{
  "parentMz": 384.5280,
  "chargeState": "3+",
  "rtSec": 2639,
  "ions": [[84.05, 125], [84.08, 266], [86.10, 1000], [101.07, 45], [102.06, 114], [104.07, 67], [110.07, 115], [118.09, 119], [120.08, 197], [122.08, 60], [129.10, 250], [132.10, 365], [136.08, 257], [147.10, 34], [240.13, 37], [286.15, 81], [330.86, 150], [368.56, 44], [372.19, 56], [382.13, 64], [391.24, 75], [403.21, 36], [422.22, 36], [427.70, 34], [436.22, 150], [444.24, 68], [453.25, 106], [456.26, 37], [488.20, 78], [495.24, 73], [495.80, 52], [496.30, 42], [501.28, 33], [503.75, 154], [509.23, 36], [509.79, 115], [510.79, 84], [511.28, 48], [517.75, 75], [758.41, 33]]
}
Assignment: KEDDVRQYV - very strong
Modifications: none
Monoisotopic mass: 1150.5619 Da
Error: +0.3 ppm
Backbone bonds with an ion: 4 of 8
Protein's organism: Homo sapiens
Marked peaks:
ion	m/z
imm E-H2O	84.05
imm K-NH3	84.08
imm Q	101.07
imm E	102.06
y1	118.09
imm Y	136.08
b2-H2O	240.13
b6^2	372.19
b7-NH3^2	427.70
b7^2	436.22
b4	488.20
b8-NH3^2	509.23
b8^2	517.75

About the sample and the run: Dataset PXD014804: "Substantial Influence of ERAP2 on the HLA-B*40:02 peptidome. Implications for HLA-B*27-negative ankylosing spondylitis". Organism(s): Homo sapiens. Conditions of this sample: strain: HMy2.C1R transfected with HLA-B*40:02; material: B lymphoblastoid cells; extract: HLA class I-bound peptides (W6/32 immunoaffinity, acid elution). The peptides under study were measured in the absence of a protease digestion step. Instrument: Q Exactive, HCD.